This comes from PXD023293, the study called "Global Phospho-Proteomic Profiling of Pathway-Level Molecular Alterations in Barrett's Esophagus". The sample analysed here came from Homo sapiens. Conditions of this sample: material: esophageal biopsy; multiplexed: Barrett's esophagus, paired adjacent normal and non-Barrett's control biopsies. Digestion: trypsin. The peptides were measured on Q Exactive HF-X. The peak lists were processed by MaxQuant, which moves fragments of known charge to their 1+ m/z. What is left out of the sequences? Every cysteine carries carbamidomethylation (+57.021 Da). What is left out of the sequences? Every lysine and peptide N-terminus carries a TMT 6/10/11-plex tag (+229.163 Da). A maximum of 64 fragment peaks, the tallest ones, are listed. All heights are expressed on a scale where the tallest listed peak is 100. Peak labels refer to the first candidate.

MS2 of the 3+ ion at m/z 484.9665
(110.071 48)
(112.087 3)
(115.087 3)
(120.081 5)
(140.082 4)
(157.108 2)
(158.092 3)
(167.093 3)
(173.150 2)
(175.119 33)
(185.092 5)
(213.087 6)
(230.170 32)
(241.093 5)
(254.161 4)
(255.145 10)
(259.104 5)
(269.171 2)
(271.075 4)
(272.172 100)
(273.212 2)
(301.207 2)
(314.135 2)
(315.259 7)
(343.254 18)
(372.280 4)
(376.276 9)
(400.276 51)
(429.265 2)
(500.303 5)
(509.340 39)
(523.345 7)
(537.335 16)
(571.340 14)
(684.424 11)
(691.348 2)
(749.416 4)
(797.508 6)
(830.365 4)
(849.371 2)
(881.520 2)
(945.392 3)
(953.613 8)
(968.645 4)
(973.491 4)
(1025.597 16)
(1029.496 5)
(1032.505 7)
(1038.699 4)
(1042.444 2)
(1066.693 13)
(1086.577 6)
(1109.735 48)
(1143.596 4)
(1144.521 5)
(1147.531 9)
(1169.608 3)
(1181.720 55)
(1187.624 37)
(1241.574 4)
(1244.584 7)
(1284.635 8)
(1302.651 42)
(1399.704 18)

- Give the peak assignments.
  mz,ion
112.087,R-17 immonium
157.108,y1-18
158.092,y1-17
175.119,y1
230.170,tag ion
254.161,y2-18
255.145,y2-17
272.172,y2
273.212,a1
301.207,b1
429.265,b3
500.303,b4
571.340,b5
684.424,b6
797.508,b7
1038.699,a9
1066.693,b9
1181.720,b10

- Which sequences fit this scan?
  AGAAAILIRDPR
Estimated confidence: confident
Not ruled out: nothing close

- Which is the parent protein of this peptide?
  Iron-sulfur cluster assembly factor IBA57, mitochondrial (IBA57, Q5T440), residues 179 to 190.

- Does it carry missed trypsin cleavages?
  The missed-cleavage count is 1, with no cut after R9.

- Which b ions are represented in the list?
  b1, b3, b4, b5, b6, b7, b9 and b10.